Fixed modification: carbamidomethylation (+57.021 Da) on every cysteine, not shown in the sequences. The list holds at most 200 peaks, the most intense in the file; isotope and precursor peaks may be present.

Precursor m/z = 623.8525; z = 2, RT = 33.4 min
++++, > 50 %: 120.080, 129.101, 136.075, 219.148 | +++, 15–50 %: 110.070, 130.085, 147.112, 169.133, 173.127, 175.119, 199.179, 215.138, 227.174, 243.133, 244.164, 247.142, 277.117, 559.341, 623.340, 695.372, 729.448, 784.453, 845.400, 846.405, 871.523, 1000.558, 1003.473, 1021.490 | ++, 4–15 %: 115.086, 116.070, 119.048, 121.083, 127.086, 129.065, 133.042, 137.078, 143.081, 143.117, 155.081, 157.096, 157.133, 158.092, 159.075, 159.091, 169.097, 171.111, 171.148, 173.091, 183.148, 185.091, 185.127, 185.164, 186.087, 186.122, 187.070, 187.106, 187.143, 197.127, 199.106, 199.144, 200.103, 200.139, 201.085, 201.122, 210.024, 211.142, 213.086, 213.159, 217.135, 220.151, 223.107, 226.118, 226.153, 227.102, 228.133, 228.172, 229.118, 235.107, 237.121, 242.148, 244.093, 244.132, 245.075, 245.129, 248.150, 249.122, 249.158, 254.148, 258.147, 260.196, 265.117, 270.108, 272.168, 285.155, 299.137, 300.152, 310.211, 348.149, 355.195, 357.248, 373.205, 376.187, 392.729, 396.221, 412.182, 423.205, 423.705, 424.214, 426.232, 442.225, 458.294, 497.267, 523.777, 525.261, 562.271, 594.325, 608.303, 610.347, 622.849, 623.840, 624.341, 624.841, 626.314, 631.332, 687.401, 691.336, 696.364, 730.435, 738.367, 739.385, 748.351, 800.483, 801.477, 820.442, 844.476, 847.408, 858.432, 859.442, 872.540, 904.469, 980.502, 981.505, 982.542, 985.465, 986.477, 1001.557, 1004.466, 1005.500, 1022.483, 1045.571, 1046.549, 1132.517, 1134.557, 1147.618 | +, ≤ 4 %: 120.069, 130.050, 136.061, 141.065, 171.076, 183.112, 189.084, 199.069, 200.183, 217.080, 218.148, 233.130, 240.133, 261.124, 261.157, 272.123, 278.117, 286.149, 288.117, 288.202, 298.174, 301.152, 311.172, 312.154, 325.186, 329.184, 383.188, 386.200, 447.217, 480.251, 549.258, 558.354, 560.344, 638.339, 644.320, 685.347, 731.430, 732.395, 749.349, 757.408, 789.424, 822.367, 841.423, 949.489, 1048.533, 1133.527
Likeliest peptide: VFEAAGITTLPK
Confidence in the match: secure, 99%
Other possibilities: none in contention
Elemental formula: C58H95N13O17 | Monoisotopic mass: 1245.6969 Da | Mass error: -5.2 ppm | Bond coverage: 10 of 11 | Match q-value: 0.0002 | Neutral mass: 1245.690 Da
Matched peaks: imm. F 120.080; imm. F M+1 121.083; y1-H2O 129.101; y1-NH3 130.085; y1 147.112; int(AAG) 200.103; a2 219.148; a2 M+1 220.151; y2-H2O 226.153; int(AGI) 242.148; y2 244.164; b2 247.142; int(EAA) 272.123; y3 357.248; int(GITT) 373.205; b3 376.187; b4 447.217; y4 458.294; y5 559.341; y5 M+1 560.344; y7 729.448; y8 800.483; y9 871.523; y10-H2O 982.542; y10 1000.558; y10 M+1 1001.557; y11 1147.618
Probably co-isolated: LEGTPWCNLR (2+, m/z 623.30): y1 175.119; b2 243.133; y2 288.202; b3 300.152; y4 562.271; y5 748.351; y6 845.400; y8 1003.473; y9 1132.517

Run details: Sample conditions: organism: human gut metagenome; material: feces (ex vivo cultured gut microbiota). Digestion enzyme: trypsin. The fragmentation method was HCD, and the measurements were made on Orbitrap Exploris 480.